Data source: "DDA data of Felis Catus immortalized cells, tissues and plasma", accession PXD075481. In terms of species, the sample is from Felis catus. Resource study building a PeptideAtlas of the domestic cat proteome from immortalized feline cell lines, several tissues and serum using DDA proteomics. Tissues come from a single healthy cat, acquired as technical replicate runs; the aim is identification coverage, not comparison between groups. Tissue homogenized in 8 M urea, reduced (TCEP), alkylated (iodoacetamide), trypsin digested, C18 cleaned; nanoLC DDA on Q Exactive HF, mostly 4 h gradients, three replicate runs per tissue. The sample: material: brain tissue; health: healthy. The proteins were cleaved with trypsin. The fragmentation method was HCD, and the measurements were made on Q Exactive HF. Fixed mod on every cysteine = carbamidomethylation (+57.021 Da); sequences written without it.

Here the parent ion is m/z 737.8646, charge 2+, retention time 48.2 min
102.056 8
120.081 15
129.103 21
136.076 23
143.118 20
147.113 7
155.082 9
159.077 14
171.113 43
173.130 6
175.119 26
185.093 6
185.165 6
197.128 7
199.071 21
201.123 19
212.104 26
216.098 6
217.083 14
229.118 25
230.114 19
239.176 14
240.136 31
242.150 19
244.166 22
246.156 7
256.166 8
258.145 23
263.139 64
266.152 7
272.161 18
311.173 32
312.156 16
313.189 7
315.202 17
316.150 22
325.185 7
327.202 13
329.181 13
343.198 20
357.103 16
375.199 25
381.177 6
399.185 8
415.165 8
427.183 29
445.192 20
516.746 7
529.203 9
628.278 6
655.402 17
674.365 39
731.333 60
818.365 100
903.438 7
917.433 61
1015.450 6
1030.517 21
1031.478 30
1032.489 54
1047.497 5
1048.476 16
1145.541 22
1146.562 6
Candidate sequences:
1) ESLDLVSPSGDEAR | confident
Bond coverage: 9 of 13
Protein match: Phosphoinositide phospholipase C (PLCH2, A0ABI7Z418)
Location: 131-144
Order taken from the database: E1-S2, P8-D11
Ions assigned: 175.12 (y_1+); 246.16 (y_2+); 375.20 (y_3+); 731.33 (y_7+); 818.37 (y_8+); 917.43 (y_9+); 1030.52 (y_10+); 1145.54 (y_11+); 217.08 (b_2+); 445.19 (b_4+); 199.07 (b_2-H2O+); 312.16 (b_3-H2O+); 427.18 (b_4-H2O+); 102.06 (a_1+); 316.15 (internal SLD)